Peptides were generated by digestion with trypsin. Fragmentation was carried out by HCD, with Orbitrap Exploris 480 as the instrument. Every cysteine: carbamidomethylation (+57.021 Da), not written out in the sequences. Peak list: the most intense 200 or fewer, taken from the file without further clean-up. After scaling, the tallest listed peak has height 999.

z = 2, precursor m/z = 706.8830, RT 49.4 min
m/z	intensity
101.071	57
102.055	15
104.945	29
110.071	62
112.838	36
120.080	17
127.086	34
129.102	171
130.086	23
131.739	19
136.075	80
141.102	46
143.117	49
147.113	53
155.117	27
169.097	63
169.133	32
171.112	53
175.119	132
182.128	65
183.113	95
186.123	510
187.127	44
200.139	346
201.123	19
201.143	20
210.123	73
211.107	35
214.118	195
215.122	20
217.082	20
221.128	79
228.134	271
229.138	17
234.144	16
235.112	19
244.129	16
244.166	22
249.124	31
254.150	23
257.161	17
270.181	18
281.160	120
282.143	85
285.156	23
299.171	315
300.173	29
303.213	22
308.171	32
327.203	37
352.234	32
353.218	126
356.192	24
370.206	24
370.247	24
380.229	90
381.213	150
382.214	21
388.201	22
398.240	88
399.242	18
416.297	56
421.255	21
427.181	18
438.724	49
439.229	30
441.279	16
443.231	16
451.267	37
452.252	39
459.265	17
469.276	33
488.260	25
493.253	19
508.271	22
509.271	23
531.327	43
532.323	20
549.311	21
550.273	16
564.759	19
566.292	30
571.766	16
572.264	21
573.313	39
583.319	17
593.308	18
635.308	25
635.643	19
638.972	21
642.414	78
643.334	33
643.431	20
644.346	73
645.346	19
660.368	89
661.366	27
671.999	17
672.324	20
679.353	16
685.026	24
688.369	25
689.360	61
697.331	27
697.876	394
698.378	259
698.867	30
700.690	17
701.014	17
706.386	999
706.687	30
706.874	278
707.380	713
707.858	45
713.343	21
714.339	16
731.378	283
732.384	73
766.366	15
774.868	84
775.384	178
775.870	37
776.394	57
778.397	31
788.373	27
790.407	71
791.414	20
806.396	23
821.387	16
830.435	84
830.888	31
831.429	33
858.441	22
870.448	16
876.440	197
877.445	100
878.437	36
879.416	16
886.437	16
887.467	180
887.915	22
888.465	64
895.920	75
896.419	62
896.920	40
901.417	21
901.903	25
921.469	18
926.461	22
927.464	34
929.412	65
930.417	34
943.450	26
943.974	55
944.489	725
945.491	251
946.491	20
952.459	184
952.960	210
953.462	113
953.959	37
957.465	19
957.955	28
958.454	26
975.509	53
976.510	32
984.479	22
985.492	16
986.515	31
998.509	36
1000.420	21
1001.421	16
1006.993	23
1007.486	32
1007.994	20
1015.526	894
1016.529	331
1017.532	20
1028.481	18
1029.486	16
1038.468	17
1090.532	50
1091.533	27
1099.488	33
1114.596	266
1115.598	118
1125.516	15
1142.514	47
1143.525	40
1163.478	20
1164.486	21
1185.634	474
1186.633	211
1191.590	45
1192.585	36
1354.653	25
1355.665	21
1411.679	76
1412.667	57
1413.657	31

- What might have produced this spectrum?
  QVAVAGGVSANNGLR 0.99

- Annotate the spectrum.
  * 101.071 = a1
* 143.117 = int. VA-28
* 171.112 = int. VA
* 175.119 = y1
* 200.139 = a2
* 201.143 = a2 isotope
* 210.123 = b2-18
* 211.107 = b2-17
* 228.134 = b2
* 229.138 = b2 isotope
* 244.129 = int. GVS
* 270.181 = int. VAV
* 281.160 = b3-18
* 282.143 = b3-17
* 285.156 = int. NGL
* 299.171 = b3
* 300.173 = b3 isotope
* 370.247 = a4
* 380.229 = b4-18
* 381.213 = b4-17
* 382.214 = b4-17 isotope
* 398.240 = b4
* 399.242 = b4 isotope
* 441.279 = a5
* 451.267 = b5-18
* 452.252 = b5-17
* 459.265 = y4
* 469.276 = b5
* 508.271 = y11(2+)
* 509.271 = b6-17
* 566.292 = b7-17
* 573.313 = y5
* 583.319 = b7
* 644.346 = y6
* 645.346 = y6 isotope
* 697.876 = parent-18(2+)
* 698.378 = parent-18(2+) isotope
* 731.378 = y7
* 732.384 = y7 isotope
* 870.448 = y9-17
* 887.467 = y9
* 888.465 = y9 isotope
* 927.464 = y10-17
* 944.489 = y10
* 945.491 = y10 isotope
* 946.491 = y10 2nd isotope
* 998.509 = y11-17
* 1015.526 = y11
* 1016.529 = y11 isotope
* 1017.532 = y11 2nd isotope
* 1114.596 = y12
* 1115.598 = y12 isotope
* 1185.634 = y13
* 1186.633 = y13 isotope
Probably mixed in: NVLNQHGYTDVTDEDIKR [z=3] - b2 214.118, y2 303.213, b3 327.203, y3 416.297, y4 531.327, y5 660.368, y7 876.440, y8 975.509, y9 1090.532, b10 1142.514, y10 1191.590, y11 1354.653